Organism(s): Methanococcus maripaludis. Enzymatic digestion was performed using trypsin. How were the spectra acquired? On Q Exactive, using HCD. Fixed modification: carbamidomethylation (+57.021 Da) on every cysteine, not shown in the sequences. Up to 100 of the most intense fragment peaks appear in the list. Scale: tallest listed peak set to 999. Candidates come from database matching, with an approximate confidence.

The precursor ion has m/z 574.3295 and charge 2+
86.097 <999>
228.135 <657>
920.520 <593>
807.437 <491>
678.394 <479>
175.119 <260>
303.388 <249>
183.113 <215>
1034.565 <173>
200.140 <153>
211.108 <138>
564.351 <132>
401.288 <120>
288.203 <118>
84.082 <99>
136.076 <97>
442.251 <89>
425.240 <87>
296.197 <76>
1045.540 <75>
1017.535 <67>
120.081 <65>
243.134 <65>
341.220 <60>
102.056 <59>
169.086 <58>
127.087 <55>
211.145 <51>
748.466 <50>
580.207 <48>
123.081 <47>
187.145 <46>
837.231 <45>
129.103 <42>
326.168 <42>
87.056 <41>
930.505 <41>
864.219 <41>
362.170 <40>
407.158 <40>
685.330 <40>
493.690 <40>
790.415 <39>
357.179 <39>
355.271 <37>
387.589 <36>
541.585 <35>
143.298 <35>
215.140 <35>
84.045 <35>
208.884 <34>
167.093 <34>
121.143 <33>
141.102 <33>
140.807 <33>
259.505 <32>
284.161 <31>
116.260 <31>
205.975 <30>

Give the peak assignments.
y1 +R (175.119); y2 +L (288.203); y3 +I (401.288); y4 +Y (564.351); y5 +N (678.394); y6 +E (807.437); y7 +L (920.520); y8 +N (1034.565); b2 +LN (228.135); b3 +L (341.220); y6-NH3 (790.415); y8-NH3 (1017.535); b2-NH3 (211.108); a2 (200.140); int. LE-CO (215.140); int. LE (243.134); int. NLE (357.179); int. ENY (407.158); imm E-H2O (84.045); imm L/I (86.097); imm N (87.056); imm E (102.056); imm Y (136.076)

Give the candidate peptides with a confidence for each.
LNLENYILR (0.99)

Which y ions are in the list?
y1, y2, y3, y4, y5, y6, y7 and y8.

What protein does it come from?
UPF0280 protein MMP1236 (MMP1236, Q6LXW0), residues 37 to 45.

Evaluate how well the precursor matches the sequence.
Using the theoretical m/z of 574.3271, one obtains an error of +4.1 ppm.

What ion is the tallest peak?
The annotation at m/z 86.097 is imm L/I, which stands for the immonium ion of leucine or isoleucine.